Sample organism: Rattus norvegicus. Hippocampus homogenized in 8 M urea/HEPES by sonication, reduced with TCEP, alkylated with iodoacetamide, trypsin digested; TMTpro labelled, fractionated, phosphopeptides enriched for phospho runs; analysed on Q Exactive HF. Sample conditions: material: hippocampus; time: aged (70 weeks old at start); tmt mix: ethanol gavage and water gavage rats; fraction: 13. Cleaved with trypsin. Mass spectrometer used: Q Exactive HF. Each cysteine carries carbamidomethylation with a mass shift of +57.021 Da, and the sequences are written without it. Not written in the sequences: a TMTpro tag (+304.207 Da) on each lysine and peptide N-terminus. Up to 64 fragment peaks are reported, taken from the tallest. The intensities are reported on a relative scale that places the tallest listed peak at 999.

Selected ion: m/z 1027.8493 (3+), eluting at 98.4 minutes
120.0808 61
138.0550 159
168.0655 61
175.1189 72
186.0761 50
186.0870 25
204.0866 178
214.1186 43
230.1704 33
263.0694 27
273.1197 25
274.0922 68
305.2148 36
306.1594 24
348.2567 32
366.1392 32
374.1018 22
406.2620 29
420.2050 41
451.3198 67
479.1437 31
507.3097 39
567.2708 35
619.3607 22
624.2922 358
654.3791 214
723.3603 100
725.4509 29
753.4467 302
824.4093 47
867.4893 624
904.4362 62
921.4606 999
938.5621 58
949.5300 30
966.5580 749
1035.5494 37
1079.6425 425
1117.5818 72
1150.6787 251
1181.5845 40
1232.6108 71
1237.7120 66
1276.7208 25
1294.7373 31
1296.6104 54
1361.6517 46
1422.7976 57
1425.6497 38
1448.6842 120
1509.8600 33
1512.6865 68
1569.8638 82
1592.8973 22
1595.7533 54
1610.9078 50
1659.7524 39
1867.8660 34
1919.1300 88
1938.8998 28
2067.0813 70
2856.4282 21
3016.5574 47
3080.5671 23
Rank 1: TTFVNVIASGQFSEDM(ox)IPTVGFNMR
Confidence: 99%
Elemental formula: C130[13C]7H214N32[15N]2O42S2
Calculated monoisotopic mass: 3080.5272 Da
Precursor mass error: -0.4 ppm
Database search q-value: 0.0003
Residues whose order the peaks leave open: M16-I17
Identified fragments: imm. F = 120.0808, y1 = 175.1189, internal-GQ = 186.0870, internal-VN = 214.1186, internal-DM(ox) = 263.0694, internal-SGQ = 273.1197, whole tag = 305.2148, y2 = 306.1594, b1 = 406.2620, y3 = 420.2050, internal-SEDM(ox) = 479.1437, b2 = 507.3097, y4 = 567.2708, y5 = 624.2922, b3 = 654.3791, y6 = 723.3603, a4 = 725.4509, b4 = 753.4467, y7 = 824.4093, b5 = 867.4893, y8-NH3 = 904.4362, y8 = 921.4606, a6 = 938.5621, b6-NH3 = 949.5300, b6 = 966.5580, b7 = 1079.6425, y10-CH4SO = 1117.5818, b8 = 1150.6787, y10 = 1181.5845, y11-CH4SO = 1232.6108, b9 = 1237.7120, b10-H2O = 1276.7208, b10 = 1294.7373, y11 = 1296.6104, y12-CH4SO = 1361.6517, b11 = 1422.7976, y12 = 1425.6497, y13-CH4SO = 1448.6842, y13 = 1512.6865, b12 = 1569.8638, y14-CH4SO = 1595.7533, y14 = 1659.7524, y17-CH4SO = 1867.8660, y18-CH4SO = 1938.8998